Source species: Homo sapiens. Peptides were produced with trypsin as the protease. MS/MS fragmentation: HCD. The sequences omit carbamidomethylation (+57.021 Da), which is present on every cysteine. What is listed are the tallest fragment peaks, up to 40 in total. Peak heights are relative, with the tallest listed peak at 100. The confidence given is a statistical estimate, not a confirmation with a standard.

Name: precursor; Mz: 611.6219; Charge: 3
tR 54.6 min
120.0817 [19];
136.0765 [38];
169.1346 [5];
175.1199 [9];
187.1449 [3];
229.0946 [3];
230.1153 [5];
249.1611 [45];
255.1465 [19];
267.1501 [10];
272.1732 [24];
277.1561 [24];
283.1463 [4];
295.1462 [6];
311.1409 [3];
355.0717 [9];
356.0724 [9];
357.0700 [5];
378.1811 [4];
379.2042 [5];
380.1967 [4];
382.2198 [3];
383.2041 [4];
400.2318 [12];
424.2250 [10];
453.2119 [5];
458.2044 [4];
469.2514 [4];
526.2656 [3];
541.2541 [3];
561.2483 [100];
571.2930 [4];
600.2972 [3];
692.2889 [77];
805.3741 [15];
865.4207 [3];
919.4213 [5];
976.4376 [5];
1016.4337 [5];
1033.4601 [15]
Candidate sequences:
* LYFFTQGGNLMCQ(+0.98)PR, 99%
Chemical formula: C82H121N21O23S2 | Calculated mass: 1831.8386 Da | Protein match: DCC-interacting protein 13-beta (APPL2, Q8NEU8) | Residues: 300-314 | Organism: Homo sapiens | Precursor neutral mass: 1831.844 Da | Residues whose order the peaks leave open: L1-Y2, T5-Q6, C12-Q13
Peak identities: 561.2483 is y4 | 692.2889 is y5 | 249.1611 is a2 | 136.0765 is Y immonium | 277.1561 is b2 | 272.1732 is y2 | 255.1465 is y2-NH3 | 120.0817 is F immonium | 805.3741 is y6 | 1033.4601 is y9 | 267.1501 is int. FF-CO | 424.2250 is b3 | 175.1199 is y1 | 295.1462 is int. FF | 1016.4337 is y9-NH3 | 230.1153 is int. TQ | 919.4213 is y7 | 976.4376 is y8 | 283.1463 is int. YF-CO | 383.2041 is y3-H2O | 571.2930 is b4 | 229.0946 is int. GGN | 311.1409 is int. YF